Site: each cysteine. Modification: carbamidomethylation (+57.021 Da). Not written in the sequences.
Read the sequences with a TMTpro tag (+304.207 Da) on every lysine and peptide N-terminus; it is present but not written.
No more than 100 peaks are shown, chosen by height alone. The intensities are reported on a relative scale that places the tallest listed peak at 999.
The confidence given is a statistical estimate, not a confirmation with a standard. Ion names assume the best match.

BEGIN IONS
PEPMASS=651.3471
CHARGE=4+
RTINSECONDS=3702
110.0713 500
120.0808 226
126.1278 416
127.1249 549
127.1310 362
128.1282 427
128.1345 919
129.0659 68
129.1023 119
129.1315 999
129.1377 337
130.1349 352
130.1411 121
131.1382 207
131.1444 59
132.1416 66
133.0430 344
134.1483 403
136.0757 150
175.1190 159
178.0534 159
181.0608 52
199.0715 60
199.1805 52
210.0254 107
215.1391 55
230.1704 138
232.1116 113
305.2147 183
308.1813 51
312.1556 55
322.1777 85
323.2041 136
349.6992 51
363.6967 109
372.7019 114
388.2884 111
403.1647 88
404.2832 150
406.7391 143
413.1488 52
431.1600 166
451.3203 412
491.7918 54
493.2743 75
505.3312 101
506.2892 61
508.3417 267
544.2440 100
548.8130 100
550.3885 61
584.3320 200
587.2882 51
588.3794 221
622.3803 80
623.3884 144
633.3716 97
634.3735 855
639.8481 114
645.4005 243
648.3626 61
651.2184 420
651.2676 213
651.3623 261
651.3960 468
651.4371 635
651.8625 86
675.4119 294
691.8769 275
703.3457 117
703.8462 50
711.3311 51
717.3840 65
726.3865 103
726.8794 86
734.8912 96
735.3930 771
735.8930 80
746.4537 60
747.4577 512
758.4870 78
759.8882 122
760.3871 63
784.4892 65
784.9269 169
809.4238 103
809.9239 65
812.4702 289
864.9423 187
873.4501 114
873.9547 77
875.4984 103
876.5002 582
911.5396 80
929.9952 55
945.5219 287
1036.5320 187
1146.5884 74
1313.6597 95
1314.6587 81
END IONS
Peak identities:
* 110.07 = immonium H
* 126.13 = reporter ion
* 127.12 = reporter ion
* 127.13 = reporter ion
* 128.13 = reporter ion
* 128.13 = reporter ion
* 129.13 = reporter ion
* 129.14 = reporter ion
* 130.13 = reporter ion
* 130.14 = reporter ion
* 131.14 = reporter ion
* 131.14 = reporter ion
* 132.14 = reporter ion
* 133.04 = immonium C(cam)
* 134.15 = reporter ion
* 175.12 = y1
* 305.21 = cleaved tag
* 322.18 = b4 2+
* 363.70 = b5-H2O 2+
* 372.70 = b5 2+
* 493.27 = b7 2+
* 506.29 = b3
* 703.35 = y13 2+
* 703.85 = y13 2+ isotope
* 726.39 = b5-H2O
* 759.89 = y14 2+
* 760.39 = y14 2+ isotope
* 809.42 = y15 2+
* 809.92 = y15 2+ isotope
* 864.94 = y16-NH3 2+
* 873.45 = y16 2+
* 873.95 = y16 2+ isotope
* 930.00 = y17 2+
Top candidate: GGSHTIQVISGCEVGSDGRLLR (90%)
Calculated monoisotopic mass: 2601.3618 Da | Matched intensity: 40% | Residues whose order the peaks leave open: G1-S3, S10-L21

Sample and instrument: Organisms in this study: Acyrthosiphon pisum and Mus musculus. Recorded for this sample: material: tissue membrane protein fraction (pooled TMT mix of six tissues); tmt channels: kidney, heart, brain, liver, brown adipose tissue, white adipose tissue (2 replicates each), tissue mixture; extract: SDC-ACE enriched de-palmitoylated peptides; method: TMTpro labelling, high pH RP fractionation, Orbitrap Exploris 480, HCD; fraction: high pH fraction 04. The digestion used trypsin. MS2 fragmentation method: HCD.